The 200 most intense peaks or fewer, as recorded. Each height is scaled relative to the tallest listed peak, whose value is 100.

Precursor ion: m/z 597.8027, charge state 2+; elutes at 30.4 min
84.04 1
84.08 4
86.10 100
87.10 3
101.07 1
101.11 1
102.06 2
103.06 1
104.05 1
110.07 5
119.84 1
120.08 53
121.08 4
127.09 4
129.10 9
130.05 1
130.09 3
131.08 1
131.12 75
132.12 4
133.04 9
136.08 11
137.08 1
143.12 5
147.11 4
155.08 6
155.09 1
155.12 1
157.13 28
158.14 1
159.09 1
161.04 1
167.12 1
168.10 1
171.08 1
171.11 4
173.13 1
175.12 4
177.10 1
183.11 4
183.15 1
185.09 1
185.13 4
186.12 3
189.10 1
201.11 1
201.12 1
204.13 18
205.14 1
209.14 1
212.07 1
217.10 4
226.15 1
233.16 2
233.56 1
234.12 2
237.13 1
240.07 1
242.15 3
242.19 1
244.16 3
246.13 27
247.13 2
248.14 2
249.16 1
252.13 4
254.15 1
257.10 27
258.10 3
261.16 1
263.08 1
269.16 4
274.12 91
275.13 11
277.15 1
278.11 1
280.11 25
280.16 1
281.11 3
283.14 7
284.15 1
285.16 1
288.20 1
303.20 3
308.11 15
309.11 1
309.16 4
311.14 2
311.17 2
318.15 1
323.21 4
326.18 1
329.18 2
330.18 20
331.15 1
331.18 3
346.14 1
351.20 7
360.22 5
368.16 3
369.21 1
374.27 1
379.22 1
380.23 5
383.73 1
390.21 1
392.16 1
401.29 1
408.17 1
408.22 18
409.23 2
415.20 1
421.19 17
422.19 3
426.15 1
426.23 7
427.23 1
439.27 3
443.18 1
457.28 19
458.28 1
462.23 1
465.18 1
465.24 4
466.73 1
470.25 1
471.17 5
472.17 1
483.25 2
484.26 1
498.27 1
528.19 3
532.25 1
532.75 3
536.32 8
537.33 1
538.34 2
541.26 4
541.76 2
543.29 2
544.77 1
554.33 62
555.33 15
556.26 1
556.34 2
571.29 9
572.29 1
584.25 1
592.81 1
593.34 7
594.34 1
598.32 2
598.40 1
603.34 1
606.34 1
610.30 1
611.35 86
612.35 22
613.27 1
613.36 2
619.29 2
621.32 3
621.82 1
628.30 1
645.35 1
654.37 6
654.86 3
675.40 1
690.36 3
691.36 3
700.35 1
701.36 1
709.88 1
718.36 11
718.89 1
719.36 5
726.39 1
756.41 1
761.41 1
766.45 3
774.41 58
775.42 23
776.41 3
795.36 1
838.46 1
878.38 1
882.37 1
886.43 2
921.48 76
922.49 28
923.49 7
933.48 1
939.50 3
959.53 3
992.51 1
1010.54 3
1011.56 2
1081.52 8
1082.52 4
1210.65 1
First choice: LC(cam)FYGPPGVGK (near certain)
Modifications: carbamidomethylation on C2
Formula: C56H83N13O14S
Bond coverage: 10 of 10
Taxon: Homo sapiens
Neutral mass: 1193.591 Da
Order not shown by the fragments: none
Fragment matches: 86.10 -> imm(L/I); 274.12 -> b2; 611.35 -> y7; 921.48 -> y9; 554.33 -> y6; 774.41 -> y8; 120.08 -> imm(F); 922.49 -> y9+i; 246.13 -> a2; 280.11 -> internal C(cam)F-CO; 775.42 -> y8+i; 612.35 -> y7+i; 457.28 -> y5; 408.22 -> internal PPGVG; 204.13 -> y2; 421.19 -> b3; 555.33 -> y6+i; 308.11 -> internal C(cam)F; 275.13 -> b2+i; 136.08 -> imm(Y); 133.04 -> imm(C(cam)); 129.10 -> y1-H2O; 1081.52 -> y10; 283.14 -> internal FY-CO; 351.20 -> internal PPGV; 923.49 -> y9+2i; 155.08 -> internal GP; 360.22 -> y4; 471.17 -> internal C(cam)FY; 252.13 -> internal GPP; 541.26 -> y10^2; 309.16 -> internal GPPG; 1082.52 -> y10+i; 147.11 -> y1; 127.09 -> internal GP-CO; 121.08 -> imm(F)+i; 84.08 -> imm(K-NH3); 368.16 -> internal FYG; 776.41 -> y8+2i; 303.20 -> y3; 186.12 -> y2-H2O; 422.19 -> b3+i; 281.11 -> internal C(cam)F-CO+i; 87.10 -> imm(L/I)+i; 130.09 -> y1-NH3; 528.19 -> internal C(cam)FYG; 409.23 -> internal PPGVG+i; 311.17 -> internal PGVG; 541.76 -> y10^2+i; 311.14 -> internal FY; 247.13 -> a2+i; 613.36 -> y7+2i; 556.34 -> y6+2i; 458.28 -> y5+i; 205.14 -> y2+i; 309.11 -> internal C(cam)F+i; 556.26 -> a4; 318.15 -> internal YGP; 284.15 -> internal FY-CO+i; 254.15 -> internal PGV; 415.20 -> internal YGPP; 584.25 -> b4; 101.11 -> imm(K); 472.17 -> internal C(cam)FY+i; 137.08 -> imm(Y)+i

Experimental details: Sample from Homo sapiens. Recorded for this sample: run type: fraction series; strain: Hep3B; material: cells; health: hepatocellular carcinoma; method: Q Exactive, data-dependent LC-MS/MS; fraction: fraction 12. For these spectra the fragmentation method was HCD.